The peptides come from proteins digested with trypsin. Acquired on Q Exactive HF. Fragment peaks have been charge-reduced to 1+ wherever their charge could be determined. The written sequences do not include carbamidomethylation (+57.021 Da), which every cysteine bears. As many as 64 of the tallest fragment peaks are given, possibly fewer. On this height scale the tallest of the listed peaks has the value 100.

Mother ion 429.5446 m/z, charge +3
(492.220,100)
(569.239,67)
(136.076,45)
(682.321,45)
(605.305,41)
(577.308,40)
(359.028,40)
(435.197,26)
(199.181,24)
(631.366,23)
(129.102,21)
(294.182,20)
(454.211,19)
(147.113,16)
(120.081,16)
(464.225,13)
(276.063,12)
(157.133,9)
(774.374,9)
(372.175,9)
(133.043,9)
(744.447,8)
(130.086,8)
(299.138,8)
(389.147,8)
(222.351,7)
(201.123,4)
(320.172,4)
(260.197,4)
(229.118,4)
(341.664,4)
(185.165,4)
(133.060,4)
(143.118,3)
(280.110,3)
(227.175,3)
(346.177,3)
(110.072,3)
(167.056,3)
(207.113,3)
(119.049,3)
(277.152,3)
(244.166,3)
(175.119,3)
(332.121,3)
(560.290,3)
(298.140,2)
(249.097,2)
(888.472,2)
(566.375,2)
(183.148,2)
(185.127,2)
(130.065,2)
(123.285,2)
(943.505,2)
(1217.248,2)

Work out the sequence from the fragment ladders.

Precursor m/z 429.5446 at 3+ works out to 1285.612 Da neutral mass.

Start at 19.018 (water plus a proton) and follow the y series from the C-terminus:
y1 147.113: +128.095 = K
y2 294.182: +147.069 = F
y3 454.211: +160.029 = C(+57.02)
y4 569.239: +115.028 = D
y5 682.321: +113.082 = L/I
From the final y ion to the whole peptide (MH+): 604.30 = residues left unassigned

b series, read from the N-terminus, starting from a proton (1.007):
b2 320.172: +319.165 = perhaps R + Y (order unknown)
b3 435.197: +115.025 = possibly D
b4 492.220: +57.023 = G
b5 605.305: +113.085 = L/I

From these steps alone: [319.165][115.025]GLLDCFK. Read L as L or I.

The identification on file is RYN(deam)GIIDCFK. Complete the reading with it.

RY weighs 319.164, for the gap of 319.165.
N(deam) weighs 115.027, for the gap of 115.025.
Peptide mass: 1285.613 Da (calculated).

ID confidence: almost certain
Marked peaks:
imm. F: 120.081
y1-H2O: 129.102
y1-NH3: 130.086
imm. C(cam): 133.043
imm. Y: 136.076
y1: 147.113
internal II-CO: 199.181
internal ID-CO: 201.123
internal II: 227.175
internal ID: 229.118
internal DC: 276.063
y2-NH3: 277.152
y2: 294.182
b2: 320.172
y5²⁺: 341.664
internal IDC: 389.147
b3: 435.197
y3: 454.211
a4: 464.225
b4: 492.220
y4: 569.239
a5: 577.308
b5: 605.305
y5: 682.321